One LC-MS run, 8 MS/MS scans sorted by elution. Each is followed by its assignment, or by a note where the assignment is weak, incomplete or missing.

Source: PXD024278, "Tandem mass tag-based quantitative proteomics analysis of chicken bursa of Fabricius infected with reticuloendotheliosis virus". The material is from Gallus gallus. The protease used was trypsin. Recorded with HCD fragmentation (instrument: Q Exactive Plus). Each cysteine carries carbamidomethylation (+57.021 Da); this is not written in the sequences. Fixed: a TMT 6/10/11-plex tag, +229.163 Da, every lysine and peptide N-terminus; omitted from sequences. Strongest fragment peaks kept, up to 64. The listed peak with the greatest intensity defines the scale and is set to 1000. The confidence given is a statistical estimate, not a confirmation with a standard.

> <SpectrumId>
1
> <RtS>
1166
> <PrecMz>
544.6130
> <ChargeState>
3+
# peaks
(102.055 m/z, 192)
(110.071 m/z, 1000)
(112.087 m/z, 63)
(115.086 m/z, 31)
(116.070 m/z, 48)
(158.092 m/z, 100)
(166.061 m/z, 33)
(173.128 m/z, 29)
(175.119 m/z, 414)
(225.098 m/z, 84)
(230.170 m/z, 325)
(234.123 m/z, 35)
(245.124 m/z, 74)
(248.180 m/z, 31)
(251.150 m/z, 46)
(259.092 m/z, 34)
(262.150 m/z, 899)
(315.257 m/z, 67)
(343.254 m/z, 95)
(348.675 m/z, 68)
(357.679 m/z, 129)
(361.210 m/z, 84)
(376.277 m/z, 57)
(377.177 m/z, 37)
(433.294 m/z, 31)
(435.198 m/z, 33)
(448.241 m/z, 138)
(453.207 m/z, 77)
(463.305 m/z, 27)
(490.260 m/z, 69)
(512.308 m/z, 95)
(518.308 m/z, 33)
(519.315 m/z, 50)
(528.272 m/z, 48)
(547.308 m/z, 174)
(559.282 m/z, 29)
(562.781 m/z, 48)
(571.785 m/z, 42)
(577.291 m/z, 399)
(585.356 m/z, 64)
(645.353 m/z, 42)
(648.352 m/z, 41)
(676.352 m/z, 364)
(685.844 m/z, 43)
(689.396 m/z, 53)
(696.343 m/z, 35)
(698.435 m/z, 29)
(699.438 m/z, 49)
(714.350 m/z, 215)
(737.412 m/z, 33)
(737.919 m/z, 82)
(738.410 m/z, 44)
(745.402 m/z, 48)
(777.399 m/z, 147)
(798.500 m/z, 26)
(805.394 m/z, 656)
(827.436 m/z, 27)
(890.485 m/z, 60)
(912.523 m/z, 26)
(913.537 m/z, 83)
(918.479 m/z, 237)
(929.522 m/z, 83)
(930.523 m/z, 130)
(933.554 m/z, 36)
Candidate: MSVEELHSLDSR, 99%
Formula: C65[13C]4H115N18[15N]O24S; Explained intensity: 81%; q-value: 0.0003; Protein match: Ubiquitin carboxyl-terminal hydrolase CYLD (CYLD, A0A8V0ZJC8); Organism: Gallus gallus; Order taken from the database: none
Ion assignments:
y(1) 175.119
y(2) 262.150
y(3) 377.177
y(4) 490.260
y(5) 577.291
y(6) 714.350
y(6)(2+) 357.679
y(7) 827.436
b(1) 361.210
b(2) 448.241
b(3) 547.308
b(4) 676.352
b(5) 805.394
b(6) 918.479
b(7)(2+) 528.272
b(8)(2+) 571.785
b(10)(2+) 685.844
y(1)-NH3 158.092
y(2)-NH3 245.124
y(5)-H2O 559.282
y(6)-H2O 696.343
y(6)-H2O(2+) 348.675
b(8)-H2O(2+) 562.781
a(3) 519.315
a(4) 648.352
a(5) 777.399
a(6) 890.485
internal HS 225.098
internal LH 251.150
internal EE 259.092
internal HSLD 453.207
immonium E 102.055
immonium H 110.071
immonium R-NH3 112.087
cleaved tag 230.170

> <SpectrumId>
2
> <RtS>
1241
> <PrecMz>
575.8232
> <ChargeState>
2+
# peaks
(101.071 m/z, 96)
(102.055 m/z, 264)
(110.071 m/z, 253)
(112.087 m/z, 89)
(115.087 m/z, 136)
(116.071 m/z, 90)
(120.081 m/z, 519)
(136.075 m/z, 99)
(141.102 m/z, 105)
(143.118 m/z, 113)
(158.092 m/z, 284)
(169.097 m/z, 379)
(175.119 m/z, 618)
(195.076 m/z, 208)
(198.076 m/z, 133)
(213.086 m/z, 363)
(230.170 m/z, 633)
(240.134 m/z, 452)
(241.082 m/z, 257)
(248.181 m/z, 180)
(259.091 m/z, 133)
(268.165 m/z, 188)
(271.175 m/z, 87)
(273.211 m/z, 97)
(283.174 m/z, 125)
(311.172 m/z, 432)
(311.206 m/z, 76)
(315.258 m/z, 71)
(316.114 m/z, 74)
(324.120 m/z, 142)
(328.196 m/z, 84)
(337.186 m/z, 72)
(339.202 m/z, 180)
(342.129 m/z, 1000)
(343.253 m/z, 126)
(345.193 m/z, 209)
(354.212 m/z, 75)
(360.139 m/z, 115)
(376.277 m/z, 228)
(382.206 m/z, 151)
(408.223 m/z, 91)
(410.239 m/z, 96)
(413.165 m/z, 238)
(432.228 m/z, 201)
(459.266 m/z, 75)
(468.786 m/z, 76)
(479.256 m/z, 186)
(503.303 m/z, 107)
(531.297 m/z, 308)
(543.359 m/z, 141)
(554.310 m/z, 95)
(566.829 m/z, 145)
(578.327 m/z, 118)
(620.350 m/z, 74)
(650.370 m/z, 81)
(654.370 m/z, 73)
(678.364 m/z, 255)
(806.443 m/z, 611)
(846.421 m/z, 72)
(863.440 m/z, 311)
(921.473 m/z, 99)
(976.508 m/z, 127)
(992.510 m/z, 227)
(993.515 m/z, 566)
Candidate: DSVFQGLR, 85%
Formula: C48[13C]4H84N13[15N]O15; Explained intensity: 35%; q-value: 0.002; Protein match: Dihydropyrimidine dehydrogenase [NADP(+)] (DPYD, A0A8V0ZWJ2); Organism: Gallus gallus; Order taken from the database: Q5-G6
Ion assignments:
y(1) 175.119
y(5) 620.350
y(7) 806.443
b(1) 345.193
b(2) 432.228
b(3) 531.297
b(4) 678.364
b(6) 863.440
y(1)-NH3 158.092
y(2)-NH3 271.175
y(3)-NH3 328.196
b(6)-NH3 846.421
a(3) 503.303
a(4) 650.370
immonium Q 101.071
immonium R-NH3 112.087
immonium F 120.081
cleaved tag 230.170

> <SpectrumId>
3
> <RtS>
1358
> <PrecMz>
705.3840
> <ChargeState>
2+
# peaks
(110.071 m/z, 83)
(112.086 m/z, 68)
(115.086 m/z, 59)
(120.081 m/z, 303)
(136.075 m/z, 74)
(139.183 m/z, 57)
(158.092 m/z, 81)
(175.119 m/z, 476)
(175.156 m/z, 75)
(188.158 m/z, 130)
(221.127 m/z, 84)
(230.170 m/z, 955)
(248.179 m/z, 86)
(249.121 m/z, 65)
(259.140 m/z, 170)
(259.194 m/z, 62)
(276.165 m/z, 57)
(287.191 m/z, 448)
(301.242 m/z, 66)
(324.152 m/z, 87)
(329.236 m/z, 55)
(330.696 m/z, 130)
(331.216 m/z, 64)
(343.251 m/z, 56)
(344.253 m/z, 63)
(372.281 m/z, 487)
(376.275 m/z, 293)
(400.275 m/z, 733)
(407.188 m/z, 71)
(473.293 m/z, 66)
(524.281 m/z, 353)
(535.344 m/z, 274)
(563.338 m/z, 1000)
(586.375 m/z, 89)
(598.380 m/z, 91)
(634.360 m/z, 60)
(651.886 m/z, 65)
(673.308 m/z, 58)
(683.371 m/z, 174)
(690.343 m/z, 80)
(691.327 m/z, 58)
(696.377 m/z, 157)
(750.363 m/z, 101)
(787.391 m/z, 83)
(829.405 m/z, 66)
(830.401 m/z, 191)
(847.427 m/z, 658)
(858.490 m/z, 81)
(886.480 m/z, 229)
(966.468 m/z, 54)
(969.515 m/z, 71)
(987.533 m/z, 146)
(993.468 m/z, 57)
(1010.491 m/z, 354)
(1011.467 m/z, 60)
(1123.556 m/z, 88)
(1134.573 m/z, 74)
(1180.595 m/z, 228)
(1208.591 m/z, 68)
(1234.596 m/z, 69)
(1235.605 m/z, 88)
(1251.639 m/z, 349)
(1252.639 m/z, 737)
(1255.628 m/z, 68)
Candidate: GIYPPETFTR, 99%
Formula: C63[13C]4H101N14[15N]O18; Explained intensity: 65%; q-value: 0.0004; Protein match: Mitotic spindle assembly checkpoint protein MAD2A (MAD2L1, A0A1L1RLV7); Organism: Gallus gallus; Order taken from the database: P4-E6
Ion assignments:
y(1) 175.119
y(2) 276.165
y(4) 524.281
y(7) 847.427
y(8) 1010.491
b(1) 287.191
b(2) 400.275
b(3) 563.338
b(6) 886.480
b(7) 987.533
y(1)-NH3 158.092
y(2)-NH3 259.140
y(7)-NH3 830.401
y(8)-NH3 993.468
b(7)-H2O 969.515
a(1) 259.194
a(2) 372.281
a(3) 535.344
a(6) 858.490
parent-H2O(2+) 696.377
internal TF-CO 221.127
internal TF 249.121
internal PPE 324.152
immonium R-NH3 112.086
immonium F 120.081
immonium Y 136.075
cleaved tag 230.170

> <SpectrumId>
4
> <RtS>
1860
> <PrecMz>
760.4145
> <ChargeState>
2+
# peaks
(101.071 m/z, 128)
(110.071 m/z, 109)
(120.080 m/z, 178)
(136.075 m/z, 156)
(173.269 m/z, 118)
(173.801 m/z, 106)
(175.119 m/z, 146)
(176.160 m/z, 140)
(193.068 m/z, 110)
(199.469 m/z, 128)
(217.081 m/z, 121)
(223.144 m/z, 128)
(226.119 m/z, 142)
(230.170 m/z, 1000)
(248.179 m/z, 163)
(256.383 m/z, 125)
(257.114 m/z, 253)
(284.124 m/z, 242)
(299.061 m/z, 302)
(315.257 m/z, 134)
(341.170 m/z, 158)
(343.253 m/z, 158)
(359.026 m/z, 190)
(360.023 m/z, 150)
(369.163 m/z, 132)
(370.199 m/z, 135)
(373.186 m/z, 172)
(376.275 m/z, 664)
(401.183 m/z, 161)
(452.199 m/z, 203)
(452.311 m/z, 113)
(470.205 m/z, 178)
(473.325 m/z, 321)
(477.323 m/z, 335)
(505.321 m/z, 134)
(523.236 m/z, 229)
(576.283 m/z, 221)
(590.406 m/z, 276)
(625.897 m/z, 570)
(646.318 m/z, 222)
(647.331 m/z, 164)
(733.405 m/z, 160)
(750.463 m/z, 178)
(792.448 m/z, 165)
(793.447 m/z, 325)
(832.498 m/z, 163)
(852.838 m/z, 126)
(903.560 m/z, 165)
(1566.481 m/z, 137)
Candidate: no peptide assigned

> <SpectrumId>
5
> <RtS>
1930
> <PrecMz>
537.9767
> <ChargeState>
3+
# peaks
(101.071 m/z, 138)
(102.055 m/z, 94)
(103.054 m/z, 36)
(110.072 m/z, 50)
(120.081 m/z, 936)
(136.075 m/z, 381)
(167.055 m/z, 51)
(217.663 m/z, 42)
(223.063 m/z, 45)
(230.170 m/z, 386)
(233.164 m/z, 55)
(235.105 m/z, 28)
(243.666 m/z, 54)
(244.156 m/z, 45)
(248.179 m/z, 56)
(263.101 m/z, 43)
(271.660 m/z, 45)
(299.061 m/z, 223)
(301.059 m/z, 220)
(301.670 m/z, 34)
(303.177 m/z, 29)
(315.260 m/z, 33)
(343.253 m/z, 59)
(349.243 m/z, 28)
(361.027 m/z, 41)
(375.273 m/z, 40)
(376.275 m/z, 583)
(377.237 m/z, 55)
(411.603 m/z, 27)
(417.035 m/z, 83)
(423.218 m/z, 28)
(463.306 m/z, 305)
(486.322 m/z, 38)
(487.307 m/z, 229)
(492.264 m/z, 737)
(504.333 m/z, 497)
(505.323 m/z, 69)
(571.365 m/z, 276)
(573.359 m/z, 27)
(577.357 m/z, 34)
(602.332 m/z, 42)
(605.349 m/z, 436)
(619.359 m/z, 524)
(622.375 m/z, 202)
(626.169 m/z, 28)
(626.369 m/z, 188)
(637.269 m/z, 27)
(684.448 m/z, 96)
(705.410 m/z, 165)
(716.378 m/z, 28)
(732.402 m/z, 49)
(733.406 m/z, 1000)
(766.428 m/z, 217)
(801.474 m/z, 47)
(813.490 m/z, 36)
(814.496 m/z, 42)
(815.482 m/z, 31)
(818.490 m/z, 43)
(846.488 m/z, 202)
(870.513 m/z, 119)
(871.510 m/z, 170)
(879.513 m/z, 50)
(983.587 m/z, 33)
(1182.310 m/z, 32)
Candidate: FDLQLFDQK, 99%
Formula: C70[13C]8H120N14[15N]2O20; Explained intensity: 65%; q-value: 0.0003; Protein match: Intersectin 2 (ITSN2, A0A8V0XUR7); Organism: Gallus gallus; Order taken from the database: none
Ion assignments:
y(1) 376.275
y(2) 504.333
y(3) 619.359
y(4) 766.428
y(5) 879.513
b(1) 377.237
b(2) 492.264
b(3) 605.349
b(4) 733.406
b(5) 846.488
y(2)-H2O 486.322
y(2)-NH3 487.307
y(2)-NH3(2+) 244.156
y(3)-NH3 602.332
y(3)-NH3(2+) 301.670
b(4)-NH3 716.378
a(1) 349.243
a(3) 577.357
a(4) 705.410
a(5) 818.490
internal FD-CO 235.105
internal FD 263.101
immonium Q 101.071
immonium F 120.081
cleaved tag 230.170
Probable co-eluting peptide: LLDIEGLYSK [z=3] - y(2) 463.306, b(3) 571.365, y(3) 626.369, b(4) 684.448, b(5) 813.490, b(6) 870.513

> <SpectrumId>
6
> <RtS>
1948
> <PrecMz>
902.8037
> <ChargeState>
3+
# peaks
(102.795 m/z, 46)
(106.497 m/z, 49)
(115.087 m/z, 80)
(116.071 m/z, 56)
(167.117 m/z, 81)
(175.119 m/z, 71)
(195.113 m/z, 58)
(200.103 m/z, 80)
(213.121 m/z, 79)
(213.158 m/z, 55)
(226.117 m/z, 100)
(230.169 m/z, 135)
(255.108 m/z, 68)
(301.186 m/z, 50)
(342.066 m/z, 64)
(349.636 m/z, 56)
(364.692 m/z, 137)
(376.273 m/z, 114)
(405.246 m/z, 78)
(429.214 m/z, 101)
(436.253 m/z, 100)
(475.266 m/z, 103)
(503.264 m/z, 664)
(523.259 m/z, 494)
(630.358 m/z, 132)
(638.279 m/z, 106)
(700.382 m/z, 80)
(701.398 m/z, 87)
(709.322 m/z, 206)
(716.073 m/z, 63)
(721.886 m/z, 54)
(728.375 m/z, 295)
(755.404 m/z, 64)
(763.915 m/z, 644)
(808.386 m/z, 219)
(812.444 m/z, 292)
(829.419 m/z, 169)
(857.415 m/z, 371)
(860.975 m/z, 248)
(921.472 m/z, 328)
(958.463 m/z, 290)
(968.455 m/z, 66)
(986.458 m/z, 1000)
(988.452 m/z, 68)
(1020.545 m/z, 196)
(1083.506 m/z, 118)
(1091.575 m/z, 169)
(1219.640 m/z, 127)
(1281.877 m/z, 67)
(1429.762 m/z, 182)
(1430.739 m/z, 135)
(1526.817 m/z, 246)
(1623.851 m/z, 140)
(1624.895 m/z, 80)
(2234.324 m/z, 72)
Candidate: GSEPQEEPPPPLQAVLVADSFNR, 99%
Formula: C117[13C]4H189N30[15N]O39; Explained intensity: 83%; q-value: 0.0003; Protein match: Translation initiation factor eIF2B subunit epsilon (EIF2B5, A0A8V0ZAC0); Organism: Gallus gallus; Order taken from the database: G1-E3, P4-Q5, P11-L12, S20-N22
Ion assignments:
y(1) 175.119
y(4) 523.259
y(5) 638.279
y(6) 709.322
y(7) 808.386
y(8) 921.472
y(9) 1020.545
y(10) 1091.575
y(11) 1219.640
y(13) 1429.762
y(14) 1526.817
y(14)(2+) 763.915
y(15) 1623.851
y(15)(2+) 812.444
y(16)(2+) 860.975
b(3) 503.264
b(5) 728.375
b(6) 857.415
b(7) 986.458
b(8) 1083.506
y(14)-NH3(2+) 755.404
b(7)-H2O 968.455
a(3) 475.266
a(5) 700.382
a(6) 829.419
a(7) 958.463
internal PP-CO 167.117
internal PP 195.113
internal QA 200.103
internal VL 213.158
internal PQ 226.117
internal PPPL 405.246
internal PPLQ 436.253
internal PPPPLQ 630.358
cleaved tag 230.169

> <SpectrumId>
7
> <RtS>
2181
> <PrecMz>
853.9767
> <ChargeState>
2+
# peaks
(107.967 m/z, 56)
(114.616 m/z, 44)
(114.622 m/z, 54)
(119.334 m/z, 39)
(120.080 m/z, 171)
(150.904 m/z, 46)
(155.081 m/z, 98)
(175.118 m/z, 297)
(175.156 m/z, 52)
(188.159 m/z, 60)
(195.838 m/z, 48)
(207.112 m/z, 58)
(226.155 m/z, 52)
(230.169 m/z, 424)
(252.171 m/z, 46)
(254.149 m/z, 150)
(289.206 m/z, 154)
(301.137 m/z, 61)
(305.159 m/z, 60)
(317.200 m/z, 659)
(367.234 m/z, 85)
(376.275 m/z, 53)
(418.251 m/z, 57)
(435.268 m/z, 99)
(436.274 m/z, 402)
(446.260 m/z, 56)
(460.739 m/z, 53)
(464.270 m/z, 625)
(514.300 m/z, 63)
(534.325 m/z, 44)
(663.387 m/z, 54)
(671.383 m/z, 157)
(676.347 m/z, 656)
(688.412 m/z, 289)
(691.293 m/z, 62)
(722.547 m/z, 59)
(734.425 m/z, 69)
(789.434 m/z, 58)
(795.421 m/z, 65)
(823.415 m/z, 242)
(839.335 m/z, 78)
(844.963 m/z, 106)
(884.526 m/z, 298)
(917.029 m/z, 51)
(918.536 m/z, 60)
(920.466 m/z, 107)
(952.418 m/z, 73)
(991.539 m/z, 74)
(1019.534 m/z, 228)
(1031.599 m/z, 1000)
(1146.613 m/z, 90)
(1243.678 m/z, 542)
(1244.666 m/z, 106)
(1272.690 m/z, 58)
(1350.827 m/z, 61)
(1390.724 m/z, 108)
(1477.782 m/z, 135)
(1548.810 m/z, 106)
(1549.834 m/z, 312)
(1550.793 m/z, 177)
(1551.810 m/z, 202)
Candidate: SFPDFPVPGVLFR, 99%
Formula: C81[13C]4H124N17[15N]O19; Explained intensity: 72%; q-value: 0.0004; Protein match: Adenine phosphoribosyltransferase (APRT, A0A8V0XWG1); Organism: Gallus gallus; Order taken from the database: P3-D4, P8-V10, L11-F12
Ion assignments:
y(1) 175.118
y(3) 435.268
y(6) 688.412
y(8) 884.526
y(9) 1031.599
y(11) 1243.678
b(1) 317.200
b(2) 464.270
b(4) 676.347
b(5) 823.415
b(6) 920.466
b(7) 1019.534
y(2)-NH3 305.159
y(6)-NH3 671.383
b(2)-H2O 446.260
a(1) 289.206
a(2) 436.274
a(5) 795.421
a(7) 991.539
parent-H2O(2+) 844.963
internal PG 155.081
internal VPG 254.149
internal PGVL 367.234
internal PGVLF 514.300
immonium F 120.080
cleaved tag 230.169

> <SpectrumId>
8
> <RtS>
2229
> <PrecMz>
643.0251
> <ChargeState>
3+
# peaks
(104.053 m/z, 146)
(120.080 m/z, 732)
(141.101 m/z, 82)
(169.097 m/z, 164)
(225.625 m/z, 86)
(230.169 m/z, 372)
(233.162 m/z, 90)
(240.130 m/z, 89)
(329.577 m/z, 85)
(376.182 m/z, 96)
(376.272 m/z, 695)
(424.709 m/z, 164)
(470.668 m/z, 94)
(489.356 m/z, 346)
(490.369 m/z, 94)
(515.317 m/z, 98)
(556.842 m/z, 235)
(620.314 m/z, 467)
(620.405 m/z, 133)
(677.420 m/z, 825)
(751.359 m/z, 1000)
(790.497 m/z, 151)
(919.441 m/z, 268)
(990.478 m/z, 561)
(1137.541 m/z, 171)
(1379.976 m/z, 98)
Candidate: FENMPAAFIGMLK, 99%
Formula: C84[13C]8H145N17[15N]2O21S2; Explained intensity: 84%; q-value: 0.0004; Order taken from the database: F1-N3, P5-A6
Ion assignments:
y(1) 376.272
y(2) 489.356
y(3) 620.405
y(4) 677.420
y(5) 790.497
b(3) 620.314
b(4) 751.359
b(6) 919.441
b(7) 990.478
b(8) 1137.541
internal PA-CO 141.101
internal PA 169.097
internal PAA 240.130
immonium M 104.053
immonium F 120.080
cleaved tag 230.169